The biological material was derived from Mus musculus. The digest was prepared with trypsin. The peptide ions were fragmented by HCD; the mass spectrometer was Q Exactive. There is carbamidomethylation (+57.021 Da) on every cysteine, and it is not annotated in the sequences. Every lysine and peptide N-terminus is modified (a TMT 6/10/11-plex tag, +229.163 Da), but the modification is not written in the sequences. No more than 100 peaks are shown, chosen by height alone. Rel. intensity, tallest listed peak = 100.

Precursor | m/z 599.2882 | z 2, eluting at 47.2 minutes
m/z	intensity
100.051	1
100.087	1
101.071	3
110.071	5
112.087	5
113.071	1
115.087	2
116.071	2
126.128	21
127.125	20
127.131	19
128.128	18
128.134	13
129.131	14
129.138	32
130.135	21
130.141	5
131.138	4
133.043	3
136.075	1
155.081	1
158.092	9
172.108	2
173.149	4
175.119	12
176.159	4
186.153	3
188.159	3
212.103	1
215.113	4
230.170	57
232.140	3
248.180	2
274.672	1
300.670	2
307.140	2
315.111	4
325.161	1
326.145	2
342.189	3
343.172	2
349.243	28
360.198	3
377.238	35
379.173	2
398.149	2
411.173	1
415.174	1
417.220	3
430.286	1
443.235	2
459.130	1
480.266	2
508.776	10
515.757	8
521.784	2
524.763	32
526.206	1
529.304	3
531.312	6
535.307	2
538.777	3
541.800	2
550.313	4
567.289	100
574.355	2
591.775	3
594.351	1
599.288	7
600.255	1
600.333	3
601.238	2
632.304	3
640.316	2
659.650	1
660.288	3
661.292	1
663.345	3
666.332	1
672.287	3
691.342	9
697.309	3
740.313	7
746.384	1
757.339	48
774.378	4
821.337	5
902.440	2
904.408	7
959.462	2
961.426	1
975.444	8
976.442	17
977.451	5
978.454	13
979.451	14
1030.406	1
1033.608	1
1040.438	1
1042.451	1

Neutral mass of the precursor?
Neutral mass = 2 × (m/z − 1.00728) = 1196.562 Da.

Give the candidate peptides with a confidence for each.
  FPGCM(+15.99)QGR, probability 99%

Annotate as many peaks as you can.
y1 175.12, y2 232.14, y3 360.20, y7 821.34, y7(2+) 411.17, b1 377.24, b3 531.31, b4 691.34, y1-NH3 158.09, y2-NH3 215.11, y3-H2O 342.19, y3-NH3 343.17, y4-CH4SO 443.24, y6-CH4SO 660.29, y7-CH4SO 757.34, y7-CH4SO(2+) 379.17, b5-CH4SO 774.38, b6-CH4SO 902.44, b7-CH4SO 959.46, a1 349.24, a4 663.35, precursor-CH4SO(2+) 567.29, precursor(2+) 599.29, internal-PGC 315.11, imm Q 101.07, imm R-NH3 112.09, imm C(cam) 133.04, tag ion 230.17, tag reporter 126.13, tag reporter 127.13, tag reporter 127.13, tag reporter 128.13, tag reporter 128.13, tag reporter 129.13, tag reporter 129.14, tag reporter 130.14, tag reporter 130.14, tag reporter 131.14, y6-CH4SO isotope 661.29

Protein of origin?
Phosphoenolpyruvate carboxykinase [GTP], mitochondrial (Pck2, Q8BH04), residues 148 to 155.

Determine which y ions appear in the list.
y1, y2, y3 and y7.

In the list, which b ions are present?
b1, b3 and b4.

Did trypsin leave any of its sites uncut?
None were missed.